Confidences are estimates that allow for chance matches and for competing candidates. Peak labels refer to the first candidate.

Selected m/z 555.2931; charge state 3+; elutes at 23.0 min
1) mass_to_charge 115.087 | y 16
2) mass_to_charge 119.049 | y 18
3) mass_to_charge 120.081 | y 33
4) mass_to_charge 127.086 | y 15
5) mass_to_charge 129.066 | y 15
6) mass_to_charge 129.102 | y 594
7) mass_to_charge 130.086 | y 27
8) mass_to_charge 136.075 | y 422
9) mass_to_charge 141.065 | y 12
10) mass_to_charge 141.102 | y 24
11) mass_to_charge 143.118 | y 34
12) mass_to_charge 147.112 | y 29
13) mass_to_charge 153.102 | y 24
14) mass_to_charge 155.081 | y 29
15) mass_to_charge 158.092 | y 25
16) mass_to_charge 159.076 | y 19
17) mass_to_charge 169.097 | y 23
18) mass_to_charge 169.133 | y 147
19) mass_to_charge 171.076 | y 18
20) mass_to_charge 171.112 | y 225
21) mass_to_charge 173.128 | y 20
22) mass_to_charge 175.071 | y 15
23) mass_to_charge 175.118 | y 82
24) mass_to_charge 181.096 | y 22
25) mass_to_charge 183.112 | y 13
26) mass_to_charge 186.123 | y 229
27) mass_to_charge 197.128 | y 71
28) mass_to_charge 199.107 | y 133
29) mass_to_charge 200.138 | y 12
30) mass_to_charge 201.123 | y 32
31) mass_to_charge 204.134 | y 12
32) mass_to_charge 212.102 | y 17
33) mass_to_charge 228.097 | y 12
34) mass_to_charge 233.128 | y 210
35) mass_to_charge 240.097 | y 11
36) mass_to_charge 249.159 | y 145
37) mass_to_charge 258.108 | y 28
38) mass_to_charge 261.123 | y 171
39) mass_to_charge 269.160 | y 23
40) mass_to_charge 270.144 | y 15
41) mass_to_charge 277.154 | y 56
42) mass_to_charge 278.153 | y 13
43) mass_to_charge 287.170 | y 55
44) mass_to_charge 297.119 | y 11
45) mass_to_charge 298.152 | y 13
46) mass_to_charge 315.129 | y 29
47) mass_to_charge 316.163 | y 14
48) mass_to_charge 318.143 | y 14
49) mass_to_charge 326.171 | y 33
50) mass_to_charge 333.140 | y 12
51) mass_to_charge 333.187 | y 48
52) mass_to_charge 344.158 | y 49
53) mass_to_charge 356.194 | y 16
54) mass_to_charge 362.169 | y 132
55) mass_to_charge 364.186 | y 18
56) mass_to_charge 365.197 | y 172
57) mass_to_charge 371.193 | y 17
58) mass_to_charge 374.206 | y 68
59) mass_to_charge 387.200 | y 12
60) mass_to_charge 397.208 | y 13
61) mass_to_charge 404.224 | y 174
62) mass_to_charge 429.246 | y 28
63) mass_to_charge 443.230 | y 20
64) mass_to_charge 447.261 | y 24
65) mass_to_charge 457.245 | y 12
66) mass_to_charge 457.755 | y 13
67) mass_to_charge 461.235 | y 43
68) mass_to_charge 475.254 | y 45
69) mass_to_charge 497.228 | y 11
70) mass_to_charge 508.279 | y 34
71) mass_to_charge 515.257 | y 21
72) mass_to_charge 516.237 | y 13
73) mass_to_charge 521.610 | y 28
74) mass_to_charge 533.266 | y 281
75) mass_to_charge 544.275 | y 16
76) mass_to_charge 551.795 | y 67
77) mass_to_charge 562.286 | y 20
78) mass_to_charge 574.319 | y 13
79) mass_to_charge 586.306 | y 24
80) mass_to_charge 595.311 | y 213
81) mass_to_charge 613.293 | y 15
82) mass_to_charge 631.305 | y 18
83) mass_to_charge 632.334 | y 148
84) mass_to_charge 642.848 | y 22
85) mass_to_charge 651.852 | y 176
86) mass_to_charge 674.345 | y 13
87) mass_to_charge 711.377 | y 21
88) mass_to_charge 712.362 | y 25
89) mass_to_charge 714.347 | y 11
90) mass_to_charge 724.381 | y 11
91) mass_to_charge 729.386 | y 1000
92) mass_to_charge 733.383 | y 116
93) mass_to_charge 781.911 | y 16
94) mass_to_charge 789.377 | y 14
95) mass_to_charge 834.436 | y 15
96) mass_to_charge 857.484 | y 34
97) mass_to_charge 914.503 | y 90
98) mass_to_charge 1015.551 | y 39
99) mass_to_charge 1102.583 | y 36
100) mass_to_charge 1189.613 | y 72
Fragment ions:
| m/z | ion |
|---|---|
| 129.066 | int. AG |
| 136.075 | immonium Y |
| 141.065 | int. TG-H2O |
| 158.092 | y1-NH3 |
| 159.076 | int. TG |
| 169.133 | int. PV-CO |
| 171.112 | a2 |
| 173.128 | int. LS-CO |
| 175.071 | int. SS |
| 175.118 | y1 |
| 181.096 | b2-H2O |
| 183.112 | int. LS-H2O |
| 186.123 | int. GK |
| 197.128 | int. PV |
| 199.107 | b2 |
| 201.123 | int. LS |
| 233.128 | int. PY-CO |
| 240.097 | int. EAG-H2O |
| 249.159 | int. YL-CO |
| 258.108 | int. EAG |
| 261.123 | int. PY |
| 269.160 | int. TGK-H2O |
| 277.154 | int. YL |
| 287.170 | int. TGK |
| 316.163 | y3-NH3 |
| 326.171 | int. PVE |
| 333.140 | int. SSTG |
| 333.187 | y3 |
| 344.158 | b3-H2O |
| 356.194 | y7-H2O++ |
| 362.169 | b3 |
| 364.186 | int. YLS |
| 365.197 | y7++ |
| 374.206 | int. PYL |
| 387.200 | y4-NH3 |
| 397.208 | int. PVEA |
| 404.224 | y4 |
| 429.246 | y8++ |
| 447.261 | a4 |
| 457.245 | b4-H2O |
| 457.755 | y9++ |
| 461.235 | int. PYLS |
| 475.254 | b4 |
| 508.279 | y10++ |
| 515.257 | y5-H2O |
| 516.237 | y5-NH3 |
| 521.610 | y15+++ |
| 533.266 | y5 |
| 544.275 | b5-H2O |
| 551.795 | y11++ |
| 562.286 | b5 |
| 586.306 | y12-H2O++ |
| 595.311 | y12++ |
| 631.305 | b6-H2O |
| 632.334 | y6 |
| 642.848 | y13-H2O++ |
| 651.852 | y13++ |
| 711.377 | y7-H2O |
| 712.362 | y7-NH3 |
| 724.381 | y14-H2O++ |
| 729.386 | y7 |
| 733.383 | y14++ |
| 781.911 | y15++ |
| 789.377 | b8-H2O |
| 857.484 | y8 |
| 914.503 | y9 |
| 1015.551 | y10 |
| 1102.583 | y11 |
| 1189.613 | y12 |
Peptide: TPYLSSTGKPVEAGTR
Match confidence: 99%
Alternative assignments: none in contention
Elemental formula: C72H118N20O25
Matched intensity: 83%
Bond coverage: 14 of 15
Protein match: Uncharacterized protein (PTTT1_LOCUS44547, A0A8J9TKQ0)
Residues: 50-65
Neutral mass: 1662.857 Da
Order not fixed by the main ion series: G14-T15

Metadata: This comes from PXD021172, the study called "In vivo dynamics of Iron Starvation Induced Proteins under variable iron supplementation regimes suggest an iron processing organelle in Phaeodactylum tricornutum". The sample under study is from Phaeodactylum tricornutum. The sample: material: cells. Cleavage enzyme: trypsin. Instrument for these spectra: Q Exactive Plus.